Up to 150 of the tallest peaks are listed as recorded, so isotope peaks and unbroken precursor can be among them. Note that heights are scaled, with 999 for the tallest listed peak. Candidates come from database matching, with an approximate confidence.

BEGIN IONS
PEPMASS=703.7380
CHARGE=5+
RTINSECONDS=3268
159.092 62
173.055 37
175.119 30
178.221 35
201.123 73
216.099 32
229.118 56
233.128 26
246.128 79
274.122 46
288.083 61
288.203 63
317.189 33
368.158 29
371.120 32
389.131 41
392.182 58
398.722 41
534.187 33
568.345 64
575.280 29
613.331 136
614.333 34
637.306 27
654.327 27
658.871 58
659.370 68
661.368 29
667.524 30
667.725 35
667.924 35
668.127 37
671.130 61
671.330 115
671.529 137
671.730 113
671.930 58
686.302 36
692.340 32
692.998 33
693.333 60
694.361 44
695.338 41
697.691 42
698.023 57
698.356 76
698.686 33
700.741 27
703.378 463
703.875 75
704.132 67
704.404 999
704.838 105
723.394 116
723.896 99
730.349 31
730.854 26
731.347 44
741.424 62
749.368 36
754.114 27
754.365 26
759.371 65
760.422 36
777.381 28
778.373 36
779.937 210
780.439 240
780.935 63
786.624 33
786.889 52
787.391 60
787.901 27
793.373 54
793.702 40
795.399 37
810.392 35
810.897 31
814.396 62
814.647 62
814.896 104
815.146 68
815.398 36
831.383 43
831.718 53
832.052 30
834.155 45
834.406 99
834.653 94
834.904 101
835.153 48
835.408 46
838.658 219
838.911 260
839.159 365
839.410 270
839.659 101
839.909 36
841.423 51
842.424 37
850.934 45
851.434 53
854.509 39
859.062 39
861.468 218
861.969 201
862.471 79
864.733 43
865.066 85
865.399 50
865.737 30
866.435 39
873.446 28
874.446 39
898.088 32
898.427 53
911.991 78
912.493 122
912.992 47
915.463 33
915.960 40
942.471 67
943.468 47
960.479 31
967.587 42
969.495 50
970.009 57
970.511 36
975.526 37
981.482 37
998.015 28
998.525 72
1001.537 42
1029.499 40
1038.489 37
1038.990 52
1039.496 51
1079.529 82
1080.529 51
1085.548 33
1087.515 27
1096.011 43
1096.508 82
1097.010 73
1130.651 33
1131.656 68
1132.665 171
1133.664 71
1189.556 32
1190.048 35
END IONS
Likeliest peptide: YPIEHGIITNWDDMEKIWH[Carbamidomethyl]HTFYNELR (0.35); something else (0.65)
Fragment ions: imm. W (159.092); y1 (175.119); a2 (233.128); y2 (288.203); y9^2 (637.306); y14^3 (654.327); y26^5 (671.130); y26^5 isotope (671.330); y26^5 2nd isotope (671.529); y26^5 3rd isotope (671.730); y5 (694.361); y10^2 (730.349); y10^2 isotope (730.854); y11-17^2 (778.373); y11^2 (786.889); y11^2 isotope (787.391); y6 (841.423); y6 isotope (842.424); y12^2 (850.934); y12^2 isotope (851.434); y19^3 (864.733); y19^3 isotope (865.066); y19^3 2nd isotope (865.399); y19^3 3rd isotope (865.737); y13^2 (915.463); y13^2 isotope (915.960); y7 (942.471); y7 isotope (943.468); y15-18^2 (1029.499); y15^2 (1038.489); y15^2 isotope (1038.990); y15^2 2nd isotope (1039.496); y8 (1079.529); y8 isotope (1080.529); y16^2 (1096.011); y16^2 isotope (1096.508); y16^2 2nd isotope (1097.010)

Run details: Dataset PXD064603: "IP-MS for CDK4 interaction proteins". Taxon: Homo sapiens. Experimental condition: strain: HEK-293T; material: cells; genotype: Flag empty vector; treatment: anti-Flag immunoprecipitation; time: 48 h after transfection; extract: Flag M2-agarose pull-down, SDS-PAGE. Digestion of the proteins employed trypsin. The fragmentation method was HCD, and the measurements were made on Orbitrap Fusion Lumos.